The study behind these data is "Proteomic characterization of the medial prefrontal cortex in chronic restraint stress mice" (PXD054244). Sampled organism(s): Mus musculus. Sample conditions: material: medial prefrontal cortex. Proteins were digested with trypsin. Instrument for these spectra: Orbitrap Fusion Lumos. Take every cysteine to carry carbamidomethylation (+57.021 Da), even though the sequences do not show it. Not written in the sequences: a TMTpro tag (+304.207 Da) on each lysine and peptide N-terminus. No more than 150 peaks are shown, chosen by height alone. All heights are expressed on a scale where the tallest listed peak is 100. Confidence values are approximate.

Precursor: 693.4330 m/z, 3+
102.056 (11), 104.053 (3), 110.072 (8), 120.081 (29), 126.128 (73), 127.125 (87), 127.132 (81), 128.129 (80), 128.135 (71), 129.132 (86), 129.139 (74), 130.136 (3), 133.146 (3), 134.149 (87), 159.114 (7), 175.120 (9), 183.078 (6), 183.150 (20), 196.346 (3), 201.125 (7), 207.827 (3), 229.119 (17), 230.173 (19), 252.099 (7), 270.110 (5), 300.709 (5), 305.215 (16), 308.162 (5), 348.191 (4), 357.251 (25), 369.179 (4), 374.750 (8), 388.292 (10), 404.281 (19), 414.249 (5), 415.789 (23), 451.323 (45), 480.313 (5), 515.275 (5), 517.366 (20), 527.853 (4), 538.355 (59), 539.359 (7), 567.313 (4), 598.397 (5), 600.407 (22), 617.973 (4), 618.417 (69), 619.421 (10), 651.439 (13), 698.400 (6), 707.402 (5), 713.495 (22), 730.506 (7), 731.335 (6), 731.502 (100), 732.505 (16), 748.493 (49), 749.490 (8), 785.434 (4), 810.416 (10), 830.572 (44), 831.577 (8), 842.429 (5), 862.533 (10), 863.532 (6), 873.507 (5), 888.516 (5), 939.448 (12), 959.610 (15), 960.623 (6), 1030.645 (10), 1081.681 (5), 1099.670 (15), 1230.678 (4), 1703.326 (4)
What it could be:
- VLTIVEASVNPISK: 99%
Modifications: only the fixed ones | Elemental formula: C82[13C]14H166N18[15N]4O27 | Share of listed intensity explained: 80% | Cleavages seen: 12 of 13 | Source protein: Erbin (Erbin, Q80TH2) | Order taken from the database: S8-V9
Marked peaks: b4 731.50; reporter 134.15; reporter 127.13; reporter 129.13; reporter 127.13; reporter 128.13; reporter 129.14; reporter 126.13; reporter 128.14; b3 618.42; y2 538.36; y4 748.49; y1 451.32; b5 830.57; b4-H2O 713.50; b3-H2O 600.41; b2 517.37; b1 404.28; int VE 229.12; intact tag 305.22; b4 13C 732.51; b8-H2O 1099.67; b6 959.61; y3 651.44; E immonium 102.06; y5 862.53; b3 13C 619.42; b7 1030.65; y4 13C 749.49; y4 2+ 374.75; b5 13C 831.58; int IS 201.13; y2 13C 539.36; y5 13C 863.53; reporter 133.15; reporter 130.14